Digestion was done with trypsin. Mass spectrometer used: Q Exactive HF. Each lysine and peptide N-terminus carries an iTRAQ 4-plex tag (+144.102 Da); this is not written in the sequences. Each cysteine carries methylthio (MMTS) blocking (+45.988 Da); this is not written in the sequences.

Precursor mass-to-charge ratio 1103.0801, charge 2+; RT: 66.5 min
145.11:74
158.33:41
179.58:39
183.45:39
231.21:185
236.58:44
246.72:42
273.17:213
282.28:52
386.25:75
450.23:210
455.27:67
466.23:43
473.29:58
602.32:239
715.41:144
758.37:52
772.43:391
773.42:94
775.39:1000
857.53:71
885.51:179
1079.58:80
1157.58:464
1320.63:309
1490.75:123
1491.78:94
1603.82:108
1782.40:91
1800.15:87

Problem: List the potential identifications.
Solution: QISELGIYPAVDPLDSTSR (confident, 99%)

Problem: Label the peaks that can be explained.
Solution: whole tag 145.11, b(1) 273.17, b(2) 386.25, y(4) 450.23, b(3)-H2O 455.27, b(3) 473.29, b(4) 602.32, b(5) 715.41, y(7)-NH3 758.37, b(6) 772.43, y(7) 775.39, b(7) 885.51, y(11) 1157.58, y(12) 1320.63, y(14) 1490.75, y(15) 1603.82

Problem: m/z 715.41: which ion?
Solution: The ion observed at m/z 715.41 is b(5). It represents the first 5 residues (QISEL), charge 1+.

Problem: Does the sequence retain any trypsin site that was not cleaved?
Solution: None present.

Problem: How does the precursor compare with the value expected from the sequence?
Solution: Computed m/z 1103.0796, giving +0.4 ppm error.